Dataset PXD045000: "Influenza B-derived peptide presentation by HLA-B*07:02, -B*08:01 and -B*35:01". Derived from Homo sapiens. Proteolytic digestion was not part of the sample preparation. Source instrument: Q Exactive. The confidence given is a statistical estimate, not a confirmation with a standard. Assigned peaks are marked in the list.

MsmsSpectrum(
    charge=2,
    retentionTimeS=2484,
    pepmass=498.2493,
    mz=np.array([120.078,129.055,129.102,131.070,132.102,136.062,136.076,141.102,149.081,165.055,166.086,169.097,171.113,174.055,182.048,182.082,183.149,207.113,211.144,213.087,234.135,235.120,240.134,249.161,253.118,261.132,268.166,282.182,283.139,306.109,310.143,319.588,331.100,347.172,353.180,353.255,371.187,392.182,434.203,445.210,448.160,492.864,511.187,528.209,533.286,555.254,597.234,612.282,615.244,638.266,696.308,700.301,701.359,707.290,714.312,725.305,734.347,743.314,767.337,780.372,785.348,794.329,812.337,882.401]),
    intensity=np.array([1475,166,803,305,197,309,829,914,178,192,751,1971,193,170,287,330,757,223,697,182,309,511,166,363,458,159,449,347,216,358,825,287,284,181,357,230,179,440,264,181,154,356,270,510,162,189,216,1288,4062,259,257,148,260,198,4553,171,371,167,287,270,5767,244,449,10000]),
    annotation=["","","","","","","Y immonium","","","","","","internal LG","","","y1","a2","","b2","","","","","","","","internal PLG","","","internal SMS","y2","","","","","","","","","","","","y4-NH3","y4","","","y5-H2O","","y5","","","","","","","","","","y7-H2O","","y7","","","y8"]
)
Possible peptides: {"IPLGSMSQY": 0.75, "IPGLSMSQY": 0.20}
Precursor neutral mass: 994.484 Da